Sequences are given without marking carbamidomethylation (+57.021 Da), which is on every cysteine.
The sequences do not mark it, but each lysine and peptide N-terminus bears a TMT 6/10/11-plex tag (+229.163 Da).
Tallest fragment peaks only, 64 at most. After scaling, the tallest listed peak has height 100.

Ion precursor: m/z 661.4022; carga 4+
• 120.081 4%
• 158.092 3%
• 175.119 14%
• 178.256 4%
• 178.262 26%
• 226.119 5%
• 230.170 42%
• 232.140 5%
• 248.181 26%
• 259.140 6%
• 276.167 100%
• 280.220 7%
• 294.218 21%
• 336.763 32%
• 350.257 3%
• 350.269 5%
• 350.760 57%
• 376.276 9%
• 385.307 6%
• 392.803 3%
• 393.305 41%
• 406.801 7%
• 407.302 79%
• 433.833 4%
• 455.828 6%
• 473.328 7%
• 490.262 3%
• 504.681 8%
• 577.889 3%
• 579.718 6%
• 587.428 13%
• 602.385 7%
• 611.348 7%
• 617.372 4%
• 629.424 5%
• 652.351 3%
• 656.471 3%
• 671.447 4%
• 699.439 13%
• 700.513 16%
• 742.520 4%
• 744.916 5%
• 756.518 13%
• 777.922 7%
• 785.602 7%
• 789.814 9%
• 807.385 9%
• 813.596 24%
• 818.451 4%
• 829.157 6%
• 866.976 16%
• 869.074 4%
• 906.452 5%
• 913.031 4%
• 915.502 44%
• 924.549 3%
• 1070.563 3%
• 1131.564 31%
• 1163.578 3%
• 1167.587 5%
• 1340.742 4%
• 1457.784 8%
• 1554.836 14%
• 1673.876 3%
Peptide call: KLLPPFKPQVTSEVDTR
Estimated confidence: 99%
Modified residues: only the fixed ones | Calculated mass: 2641.5776 Da | Intensity explained: 68% | Bonds covered: 12 of 16
Peak identities:
120.081 → Imm-F
158.092 → y1-NH3
175.119 → y1
226.119 → internal PQ
230.170 → whole tag
259.140 → y2-NH3
276.167 → y2
294.218 → b1(2+)
350.760 → b2(2+)
407.302 → b3(2+)
455.828 → b4(2+)
490.262 → y4
504.681 → b7(3+)
577.889 → b6(2+)
579.718 → b9(3+)
587.428 → b1
602.385 → internal PFK
699.439 → internal PPFK
700.513 → b2
744.916 → y11(2+)
756.518 → b7(2+)
785.602 → a3
789.814 → b15(3+)
807.385 → y7
813.596 → b3
818.451 → y12(2+)
866.976 → y13(2+)
869.074 → b9(2+)
906.452 → y8
915.502 → y14(2+)
924.549 → internal PPFKPQ
1131.564 → y10

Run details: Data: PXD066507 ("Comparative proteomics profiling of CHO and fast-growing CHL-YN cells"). Organism: Cricetulus griseus. Recorded for this sample: tmt channels: CHO-K1-IgG cells, CHL-YN-IgG cells, lung tissue (triplicates); fraction: 23. The peptides come from proteins digested with trypsin. The mass spectrometer used was Orbitrap Fusion Lumos, with HCD as the fragmentation method.